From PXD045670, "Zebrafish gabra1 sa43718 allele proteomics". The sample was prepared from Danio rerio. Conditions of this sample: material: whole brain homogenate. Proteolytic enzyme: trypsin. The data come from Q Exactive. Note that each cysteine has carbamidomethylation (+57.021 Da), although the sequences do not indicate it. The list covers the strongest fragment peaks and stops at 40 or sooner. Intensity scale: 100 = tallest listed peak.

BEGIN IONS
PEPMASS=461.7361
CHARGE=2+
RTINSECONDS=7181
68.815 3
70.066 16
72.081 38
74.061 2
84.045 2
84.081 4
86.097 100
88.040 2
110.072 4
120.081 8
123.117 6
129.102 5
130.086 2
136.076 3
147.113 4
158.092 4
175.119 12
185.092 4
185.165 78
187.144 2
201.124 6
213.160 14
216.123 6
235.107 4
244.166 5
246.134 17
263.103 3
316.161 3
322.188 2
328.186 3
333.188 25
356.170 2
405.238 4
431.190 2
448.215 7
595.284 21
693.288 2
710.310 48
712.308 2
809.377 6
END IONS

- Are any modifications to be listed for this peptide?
  No reportable modification.

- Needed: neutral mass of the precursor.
  It is 921.458 Da, since (m/z − 1.00728) × 2 gives that value.

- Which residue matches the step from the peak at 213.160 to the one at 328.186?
  The gap equals 115.026 and corresponds to aspartate (D), which has a residue mass of 115.027.

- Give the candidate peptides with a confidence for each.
  LVDFDSAR [99%]

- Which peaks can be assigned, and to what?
  175.12 y1 | 333.19 y3 | 448.22 y4 | 595.28 y5 | 710.31 y6 | 809.38 y7 | 213.16 b2 | 328.19 b3 | 158.09 y1-NH3 | 316.16 y3-NH3 | 431.19 y4-NH3 | 693.29 y6-NH3 | 185.17 a2 | 235.11 int. DF-CO | 263.10 int. DF | 72.08 imm V | 86.10 imm L/I | 88.04 imm D | 120.08 imm F

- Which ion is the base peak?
  m/z 86.097, ion imm L/I, the immonium ion of leucine or isoleucine.